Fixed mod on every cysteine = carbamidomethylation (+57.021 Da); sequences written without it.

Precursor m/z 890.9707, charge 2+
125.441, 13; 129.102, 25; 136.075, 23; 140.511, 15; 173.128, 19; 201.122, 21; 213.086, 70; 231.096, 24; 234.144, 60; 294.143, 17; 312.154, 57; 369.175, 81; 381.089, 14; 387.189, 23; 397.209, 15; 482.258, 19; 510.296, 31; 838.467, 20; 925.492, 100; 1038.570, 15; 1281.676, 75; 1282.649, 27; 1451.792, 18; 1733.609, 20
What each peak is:
y2 +SK 234.144
y3 +Y 397.209
y4 +L 510.296
y8 838.467
y9 +S 925.492
y10 +I 1038.570
y13 +GDA 1281.676
y15 +GL 1451.792
b2 +ET 231.096
b4 +VG 387.189
y1-H2O 129.102
b2-H2O 213.086
b3-H2O 312.154
b4-H2O 369.175
b5-H2O 482.258
internal TV-CO 173.128
internal TV 201.122
imm. Y 136.075
Sequence: ETVGLGDAISGTGLLYSK (confidence 0.99)
Chemical formula: C78H129N19O28; Theoretical neutral mass: 1779.9254 Da; Bonds covered: 10 of 17; Protein: ADP-dependent glucokinase (TRIADDRAFT_54192, B3RRD0); Measured neutral mass: 1779.927 Da; Residues the ladder does not order: E1-T2, G6-A8, G11-L14, S17-K18

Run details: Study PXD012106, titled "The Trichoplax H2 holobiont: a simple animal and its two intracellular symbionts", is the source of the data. Organism: Trichoplax sp. H2. Enzyme used for proteolysis: trypsin. Precursors were fragmented using HCD; instrument: Q Exactive.